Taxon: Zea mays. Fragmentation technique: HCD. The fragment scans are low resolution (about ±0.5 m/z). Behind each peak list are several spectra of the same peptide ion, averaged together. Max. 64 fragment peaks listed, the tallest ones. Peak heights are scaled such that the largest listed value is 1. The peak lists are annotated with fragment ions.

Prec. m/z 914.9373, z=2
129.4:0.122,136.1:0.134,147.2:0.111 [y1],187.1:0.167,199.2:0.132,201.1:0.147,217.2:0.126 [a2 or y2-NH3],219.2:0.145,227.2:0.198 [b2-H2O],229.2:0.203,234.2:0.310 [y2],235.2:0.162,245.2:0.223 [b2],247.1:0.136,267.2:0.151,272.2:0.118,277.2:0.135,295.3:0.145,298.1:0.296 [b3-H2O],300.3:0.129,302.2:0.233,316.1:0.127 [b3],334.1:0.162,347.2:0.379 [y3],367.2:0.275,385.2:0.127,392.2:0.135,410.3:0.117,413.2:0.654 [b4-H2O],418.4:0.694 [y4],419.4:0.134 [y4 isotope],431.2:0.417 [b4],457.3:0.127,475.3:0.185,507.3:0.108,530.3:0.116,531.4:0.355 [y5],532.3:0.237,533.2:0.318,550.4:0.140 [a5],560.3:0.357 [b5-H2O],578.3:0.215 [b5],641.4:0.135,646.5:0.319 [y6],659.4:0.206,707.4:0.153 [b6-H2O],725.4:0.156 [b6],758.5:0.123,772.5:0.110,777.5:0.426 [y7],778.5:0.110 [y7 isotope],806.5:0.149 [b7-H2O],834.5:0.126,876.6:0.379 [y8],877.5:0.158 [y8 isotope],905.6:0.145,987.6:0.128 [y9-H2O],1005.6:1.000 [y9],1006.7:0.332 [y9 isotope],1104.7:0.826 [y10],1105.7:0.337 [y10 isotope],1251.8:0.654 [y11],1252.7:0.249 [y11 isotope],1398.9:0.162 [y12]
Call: EDADFFVEVMDIALSK [very high]
PTMs: none
Explained intensity: 67%
Backbone bonds with an ion: 14 of 15
Stretches of unproven order: E1-D2